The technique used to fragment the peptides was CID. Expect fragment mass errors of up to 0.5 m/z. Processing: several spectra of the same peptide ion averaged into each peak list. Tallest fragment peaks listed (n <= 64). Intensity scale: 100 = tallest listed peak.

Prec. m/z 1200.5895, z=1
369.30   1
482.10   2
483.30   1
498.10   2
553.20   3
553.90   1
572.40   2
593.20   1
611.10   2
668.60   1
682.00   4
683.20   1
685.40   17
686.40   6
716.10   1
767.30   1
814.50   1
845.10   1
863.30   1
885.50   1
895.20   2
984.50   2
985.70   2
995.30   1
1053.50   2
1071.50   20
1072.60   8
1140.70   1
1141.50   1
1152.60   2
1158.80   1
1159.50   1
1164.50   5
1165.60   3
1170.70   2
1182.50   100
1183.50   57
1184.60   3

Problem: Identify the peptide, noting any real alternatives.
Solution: ESVAELAYYR
ID confidence: 0.99

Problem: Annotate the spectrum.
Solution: 1182.50 [parent-H2O], 1071.50 [y9], 685.40 [y5], 1072.60 [y9+i], 686.40 [y5+i], 984.50 [y8]

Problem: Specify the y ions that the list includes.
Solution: y5, y8 and y9.

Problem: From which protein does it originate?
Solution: Oligoribonuclease (orn, P0A784), residues 166 to 175.

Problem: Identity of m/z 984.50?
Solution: That's y8 at m/z 984.50, in other words the last 8 residues (VAELAYYR), charge 1+.

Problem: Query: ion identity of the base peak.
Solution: Identity of m/z 1182.50: parent-H2O - the whole peptide after loss of water.